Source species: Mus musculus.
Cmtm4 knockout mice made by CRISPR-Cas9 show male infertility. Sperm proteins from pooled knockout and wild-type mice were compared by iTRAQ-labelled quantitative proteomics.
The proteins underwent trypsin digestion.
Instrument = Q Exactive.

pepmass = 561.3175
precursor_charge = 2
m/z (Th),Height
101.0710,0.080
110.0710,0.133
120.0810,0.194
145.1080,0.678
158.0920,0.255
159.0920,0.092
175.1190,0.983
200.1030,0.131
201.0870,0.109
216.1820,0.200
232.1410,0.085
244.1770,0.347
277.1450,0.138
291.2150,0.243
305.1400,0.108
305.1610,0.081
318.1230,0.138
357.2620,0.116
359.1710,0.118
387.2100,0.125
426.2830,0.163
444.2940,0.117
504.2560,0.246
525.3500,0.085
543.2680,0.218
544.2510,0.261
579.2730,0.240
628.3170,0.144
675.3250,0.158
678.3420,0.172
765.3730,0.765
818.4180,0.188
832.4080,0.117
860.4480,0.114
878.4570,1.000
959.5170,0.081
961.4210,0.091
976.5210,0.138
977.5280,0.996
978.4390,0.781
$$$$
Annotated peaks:
175.1190: y1+ +R
579.2730: y5+
678.3420: y6+ +V
765.3730: y7+ +S
878.4570: y8+ +I
244.1770: b1+ +[iTRAQ4plex]-V
357.2620: b2+ +I
444.2940: b3+ +S
158.0920: y1-NH3+
860.4480: y8-H2O+
426.2830: b3-H2O+
525.3500: b4-H2O+
216.1820: a1+
145.1080: whole tag
Rank 1: [iTRAQ4plex]-VISVSTSER
Estimated probability: 0.99
Mods: an iTRAQ 4-plex tag on the N-terminus | Molecular formula: C44[13C]3H84N13[15N]O17 | Calculated mass: 1120.6210 Da | Mass error: -0.5 ppm | Bonds covered: 5 of 8 | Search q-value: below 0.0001 | From protein: Enhancer of mRNA-decapping protein 4 (Edc4, Q3UJB9) | Precursor neutral mass: 1120.620 Da